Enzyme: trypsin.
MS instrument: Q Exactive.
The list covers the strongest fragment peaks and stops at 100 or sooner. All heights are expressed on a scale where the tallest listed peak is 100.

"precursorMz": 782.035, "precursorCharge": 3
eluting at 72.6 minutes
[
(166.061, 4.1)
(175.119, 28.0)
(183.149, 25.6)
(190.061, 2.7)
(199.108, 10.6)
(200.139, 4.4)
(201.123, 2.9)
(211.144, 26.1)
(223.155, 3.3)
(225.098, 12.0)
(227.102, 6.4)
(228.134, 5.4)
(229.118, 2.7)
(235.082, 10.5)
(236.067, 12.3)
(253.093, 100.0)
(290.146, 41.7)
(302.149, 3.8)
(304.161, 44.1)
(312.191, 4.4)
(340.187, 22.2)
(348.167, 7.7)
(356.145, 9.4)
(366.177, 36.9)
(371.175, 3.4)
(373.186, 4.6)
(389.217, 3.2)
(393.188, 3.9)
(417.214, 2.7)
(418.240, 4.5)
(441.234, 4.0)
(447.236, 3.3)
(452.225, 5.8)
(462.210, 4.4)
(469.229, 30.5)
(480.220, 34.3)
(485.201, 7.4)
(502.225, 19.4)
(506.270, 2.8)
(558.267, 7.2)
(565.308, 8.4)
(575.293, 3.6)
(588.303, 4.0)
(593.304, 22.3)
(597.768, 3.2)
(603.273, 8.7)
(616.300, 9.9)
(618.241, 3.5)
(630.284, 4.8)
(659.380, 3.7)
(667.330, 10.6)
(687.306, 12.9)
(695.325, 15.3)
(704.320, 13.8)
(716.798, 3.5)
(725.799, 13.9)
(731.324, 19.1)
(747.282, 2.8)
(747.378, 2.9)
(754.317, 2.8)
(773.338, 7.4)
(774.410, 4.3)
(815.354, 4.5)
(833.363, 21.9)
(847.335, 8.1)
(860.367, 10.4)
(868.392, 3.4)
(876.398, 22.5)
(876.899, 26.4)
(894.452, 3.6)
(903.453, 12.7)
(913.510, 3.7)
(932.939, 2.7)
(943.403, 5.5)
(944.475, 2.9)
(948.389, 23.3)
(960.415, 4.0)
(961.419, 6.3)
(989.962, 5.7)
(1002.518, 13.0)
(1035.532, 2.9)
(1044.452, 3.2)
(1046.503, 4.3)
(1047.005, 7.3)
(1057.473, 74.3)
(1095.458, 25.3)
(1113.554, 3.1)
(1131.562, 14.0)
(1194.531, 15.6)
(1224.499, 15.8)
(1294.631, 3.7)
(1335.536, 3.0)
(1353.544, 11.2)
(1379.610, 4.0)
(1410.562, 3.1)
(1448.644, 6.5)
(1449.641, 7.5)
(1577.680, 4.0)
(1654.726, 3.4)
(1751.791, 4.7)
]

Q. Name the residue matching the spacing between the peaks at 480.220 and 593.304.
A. For a gap of 113.084, the match is leucine or isoleucine (L/I), with residue mass 113.084.

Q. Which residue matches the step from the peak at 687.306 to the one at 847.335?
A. The gap equals 160.029 and corresponds to cysteine (C) with carbamidomethylation, which has a residue mass of 160.031.

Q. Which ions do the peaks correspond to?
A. b2 (253.093) | y9 (1057.473) | y2 (304.161) | b3 (366.177) | b4 (480.220) | y1 (175.119) | y16^2+ M+1 (876.899) | internal LP (211.144) | internal LP-CO (183.149) | y16^2+ (876.398) | b5 (593.304) | y10 (1194.531) | y6 (687.306) | a2 (225.098) | b2-H2O (235.082) | a5 (565.308) | y7 (847.335) | b3-H2O (348.167) | y19^2+ M+1 (1047.005) | internal PGFAGQ (558.267) | a4 (452.225) | y18^2+ (989.962) | internal IN (228.134) | y5 (630.284) | y16 (1751.791) | internal PGFA (373.186) | b4-H2O (462.210) | internal IN-CO (200.139) | y19^2+ (1046.503) | y12 (1379.610) | y8 (960.415) | internal PGF (302.149) | b8 (894.452) | b5-H2O (575.293) | y15 (1654.726) | internal PLC(+57.02) (371.175) | y10^2+ (597.768) | b7 (747.378) | y17^2+ (932.939)

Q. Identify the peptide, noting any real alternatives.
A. DHINLPGFAGQHPLC(+57.02)GPNDER, near certain